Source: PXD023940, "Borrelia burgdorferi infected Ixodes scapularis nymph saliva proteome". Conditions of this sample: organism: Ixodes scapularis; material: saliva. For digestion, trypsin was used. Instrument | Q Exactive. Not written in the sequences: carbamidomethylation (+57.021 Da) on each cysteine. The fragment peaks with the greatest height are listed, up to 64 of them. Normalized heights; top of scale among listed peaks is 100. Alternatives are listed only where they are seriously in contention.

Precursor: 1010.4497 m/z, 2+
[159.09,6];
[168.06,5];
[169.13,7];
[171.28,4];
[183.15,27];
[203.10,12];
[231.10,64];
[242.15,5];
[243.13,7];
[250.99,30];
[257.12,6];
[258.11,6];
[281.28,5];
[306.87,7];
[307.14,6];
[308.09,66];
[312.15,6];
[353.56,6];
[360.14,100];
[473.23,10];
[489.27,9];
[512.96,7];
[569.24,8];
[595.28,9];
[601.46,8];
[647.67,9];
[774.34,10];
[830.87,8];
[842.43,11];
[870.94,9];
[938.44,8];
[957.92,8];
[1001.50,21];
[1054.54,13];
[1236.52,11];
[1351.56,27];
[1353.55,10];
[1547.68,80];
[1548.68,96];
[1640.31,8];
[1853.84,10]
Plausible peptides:
#1 TEELPVDYFDLEDFCK | probable, 90%
PTMs: only the fixed ones
Elemental formula: C91H130N18O32S
Precursor mass error: +1.4 ppm
Intensity explained: 58%
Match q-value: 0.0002
Source protein: Salivary gland metalloprotease, putative (IscW_ISCW001157, B7P187)
Organism: Ixodes scapularis
Neutral mass: 2018.885 Da
Peak annotations: 360.14 = b3 | 1548.68 = b13-H2O | 1547.68 = y12 | 231.10 = b2 | 1351.56 = y10 | 203.10 = a2 | 1236.52 = y9 | 774.34 = y12^2+ | 473.23 = b4 | 830.87 = y13^2+ | 569.24 = y4 | 243.13 = int EL | 307.14 = y2 | 312.15 = int PVD